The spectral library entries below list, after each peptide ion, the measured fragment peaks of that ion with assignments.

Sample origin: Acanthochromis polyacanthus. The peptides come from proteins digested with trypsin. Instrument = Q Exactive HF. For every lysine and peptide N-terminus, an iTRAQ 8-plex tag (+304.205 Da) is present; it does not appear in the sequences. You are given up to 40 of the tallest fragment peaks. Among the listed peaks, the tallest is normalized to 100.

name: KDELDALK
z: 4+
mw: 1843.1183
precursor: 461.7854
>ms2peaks
102.06  6 = E immonium
110.07  3
129.10  4
130.09  4
139.09  8
141.09  4
141.10  9
143.10  14
145.11  13
147.11  13
149.12  8
153.11  6
157.10  3
157.13  7
159.08  4
161.11  5
165.12  4
187.07  2
197.13  3
201.18  53
203.18  11
205.19  13
215.12  5
219.19  39
221.19  7
223.20  10
229.12  5
245.08  7
305.21  12 = tag ion
322.23  3
388.28  2
426.77  8 = b2++
450.31  5
451.32  100 = y1
491.29  7 = b3++
548.33  6
564.40  13 = y2
605.35  10 = b5++
635.44  2 = y3
905.48  6
Assignment confidence: 0.98

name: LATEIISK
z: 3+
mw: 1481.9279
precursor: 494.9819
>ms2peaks
102.06  35 = E immonium
139.09  10
141.09  4
141.10  4
143.10  18
145.11  21
147.11  14
149.12  13
155.08  7
161.11  4
173.13  4 = internal IS-CO
199.18  11
201.12  9 = internal IS
201.18  44
203.18  5
205.19  17
213.09  4 = internal TE-H2O
215.14  4
219.19  44
221.19  5
223.20  16
231.10  4 = internal TE
302.15  3
305.21  16 = tag ion
320.17  3
418.29  50 = b1
451.32  49 = y1
489.33  32 = b2
538.35  100 = y2
546.35  4
572.37  24 = b3-H2O
590.38  17 = b3
651.43  21 = y3
675.39  5
691.43  10 = a4
701.41  11 = b4-H2O
718.42  5
719.42  100 = b4
832.51  35 = b5
833.50  9
Assignment confidence: 0.99